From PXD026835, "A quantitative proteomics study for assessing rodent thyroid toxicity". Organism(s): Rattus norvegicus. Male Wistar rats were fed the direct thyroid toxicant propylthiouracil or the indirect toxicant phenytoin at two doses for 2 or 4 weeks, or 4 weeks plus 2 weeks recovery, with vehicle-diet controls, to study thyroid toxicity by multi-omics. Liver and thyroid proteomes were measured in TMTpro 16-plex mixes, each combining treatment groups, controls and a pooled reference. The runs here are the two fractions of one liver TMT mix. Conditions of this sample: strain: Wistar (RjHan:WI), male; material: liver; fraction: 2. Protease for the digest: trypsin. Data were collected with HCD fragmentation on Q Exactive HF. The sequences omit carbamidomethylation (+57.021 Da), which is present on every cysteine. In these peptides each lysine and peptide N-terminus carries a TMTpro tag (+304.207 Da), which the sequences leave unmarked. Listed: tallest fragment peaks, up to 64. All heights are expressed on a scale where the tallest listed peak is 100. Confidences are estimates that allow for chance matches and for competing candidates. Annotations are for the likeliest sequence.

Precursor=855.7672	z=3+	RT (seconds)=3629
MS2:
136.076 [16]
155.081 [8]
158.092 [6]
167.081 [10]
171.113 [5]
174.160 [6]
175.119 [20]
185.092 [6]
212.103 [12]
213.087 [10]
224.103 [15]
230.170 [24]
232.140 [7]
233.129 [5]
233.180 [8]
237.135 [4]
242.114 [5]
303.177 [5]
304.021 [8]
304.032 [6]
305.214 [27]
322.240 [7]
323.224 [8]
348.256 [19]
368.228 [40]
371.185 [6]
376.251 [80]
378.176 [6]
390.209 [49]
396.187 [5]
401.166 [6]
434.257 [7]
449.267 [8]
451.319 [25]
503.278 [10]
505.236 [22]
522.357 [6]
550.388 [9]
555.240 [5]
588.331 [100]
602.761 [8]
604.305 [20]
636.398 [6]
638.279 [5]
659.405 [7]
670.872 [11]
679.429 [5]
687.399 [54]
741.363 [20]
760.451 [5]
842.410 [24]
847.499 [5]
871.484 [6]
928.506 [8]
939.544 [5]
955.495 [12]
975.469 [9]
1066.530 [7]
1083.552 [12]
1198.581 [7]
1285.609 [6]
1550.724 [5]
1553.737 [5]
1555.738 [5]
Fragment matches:
ion	m/z
y1	175.119
y2	232.140
y3	303.177
y4	390.209
y5	505.236
y6	604.305
y7	741.363
y7^2+	371.185
y8	842.410
y9	955.495
y10	1083.552
y11	1198.581
y12	1285.609
b1	376.251
b3	588.331
b4	687.399
b6	871.484
b7	928.506
y1-NH3	158.092
y10-NH3	1066.530
a1	348.256
a4	659.405
internal GP	155.081
internal PS-H2O	167.081
internal PS	185.092
internal GPG	212.103
internal PD	213.087
internal PSG-H2O	224.103
internal HV	237.135
internal PSG	242.114
internal PSGPG	396.187
internal PTSD	401.166
internal PGPTSD	555.240
cleaved tag	305.214
Top hit: APDVPSGPGPTSDQLTHVDSAGR
Confidence: almost certain, 99%
Precursor mass error: +0.2 ppm
From protein: Molybdenum cofactor biosynthesis protein 1 (Mocs1, A6JIC9)
Location: 468-490
Organism: Rattus norvegicus
Observed mass: 2564.280 Da